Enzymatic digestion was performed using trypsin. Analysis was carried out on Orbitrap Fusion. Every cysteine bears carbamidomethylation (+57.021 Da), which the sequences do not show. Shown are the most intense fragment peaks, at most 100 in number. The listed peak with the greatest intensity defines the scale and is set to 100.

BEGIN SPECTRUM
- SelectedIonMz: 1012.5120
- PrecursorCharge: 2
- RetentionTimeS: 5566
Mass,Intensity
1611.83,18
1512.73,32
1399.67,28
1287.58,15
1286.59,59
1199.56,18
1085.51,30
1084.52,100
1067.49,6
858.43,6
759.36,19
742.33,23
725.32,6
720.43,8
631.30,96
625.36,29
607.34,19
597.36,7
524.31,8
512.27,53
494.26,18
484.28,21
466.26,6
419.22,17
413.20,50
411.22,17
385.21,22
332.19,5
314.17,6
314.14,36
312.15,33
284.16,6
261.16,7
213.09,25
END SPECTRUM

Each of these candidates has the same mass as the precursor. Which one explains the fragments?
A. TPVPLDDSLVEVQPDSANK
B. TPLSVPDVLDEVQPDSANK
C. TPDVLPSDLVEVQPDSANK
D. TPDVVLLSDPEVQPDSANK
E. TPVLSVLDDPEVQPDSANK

D = TPDVVLLSDPEVQPDSANK. Totals of matched b and y ions: 6 for A, 6 for B, 9 for C, 15 for D and 9 for E.

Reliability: secure, 99%
Ions assigned:
1084.52	y10
631.30	y6
1286.59	y12
512.27	b5
413.20	b4
314.14	b3
312.15	int. PDV
625.36	b6
1399.67	y13
213.09	int. PD
742.33	y7-17
385.21	a4
484.28	a5
759.36	y7
607.34	b6-18
494.26	b5-18
1611.83	y15
1199.56	y11
419.22	y4
411.22	int. PDVV
720.43	b7-18
524.31	int. PDVVL
597.36	a6
261.16	y2
1067.49	y10-17
858.43	y8
332.19	y3